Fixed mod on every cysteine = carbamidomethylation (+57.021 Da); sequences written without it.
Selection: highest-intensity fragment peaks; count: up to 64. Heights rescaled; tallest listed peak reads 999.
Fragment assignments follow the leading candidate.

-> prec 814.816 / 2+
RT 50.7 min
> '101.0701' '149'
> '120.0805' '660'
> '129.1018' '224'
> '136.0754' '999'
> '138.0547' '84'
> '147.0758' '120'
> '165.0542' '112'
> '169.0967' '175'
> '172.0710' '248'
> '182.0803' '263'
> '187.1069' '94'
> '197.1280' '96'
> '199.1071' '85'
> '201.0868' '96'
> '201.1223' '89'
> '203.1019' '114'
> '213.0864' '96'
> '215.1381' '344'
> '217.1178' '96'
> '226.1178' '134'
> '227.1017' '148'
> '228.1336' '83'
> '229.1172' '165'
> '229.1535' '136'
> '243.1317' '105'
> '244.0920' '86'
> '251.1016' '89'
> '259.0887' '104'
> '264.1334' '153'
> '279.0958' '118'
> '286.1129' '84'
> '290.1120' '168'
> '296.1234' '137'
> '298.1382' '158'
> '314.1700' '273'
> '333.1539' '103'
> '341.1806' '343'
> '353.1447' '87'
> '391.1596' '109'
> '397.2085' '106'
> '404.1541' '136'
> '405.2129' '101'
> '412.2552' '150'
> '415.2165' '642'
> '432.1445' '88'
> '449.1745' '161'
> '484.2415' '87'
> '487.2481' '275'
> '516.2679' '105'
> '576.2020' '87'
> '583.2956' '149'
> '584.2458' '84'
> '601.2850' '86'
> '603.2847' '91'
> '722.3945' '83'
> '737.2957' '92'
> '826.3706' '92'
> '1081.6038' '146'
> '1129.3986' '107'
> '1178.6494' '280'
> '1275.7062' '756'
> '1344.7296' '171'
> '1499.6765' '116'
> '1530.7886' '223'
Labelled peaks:
imm(F)	120.0805
imm(Y)	136.0754
b3	172.0710
y1	182.0803
y2-NH3	279.0958
b4	286.1129
y2	296.1234
y3	353.1447
b5-NH3	432.1445
b5	449.1745
b7-NH3	576.2020
Best match: GGGNYGSGSYNDFGNY
Confidence in the match: very high
Could also be: none in contention
Mods: none
Molecular formula: C70H89N19O27
Matched intensity: 26%
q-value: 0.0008
From protein: Heterogeneous nuclear ribonucleoproteins A2/B1 (Hnrnpa2b1, O88569)
Measured neutral mass: 1627.617 Da

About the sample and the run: The sample was obtained from Mus musculus. Protease digestion: not performed. Acquired on Q Exactive.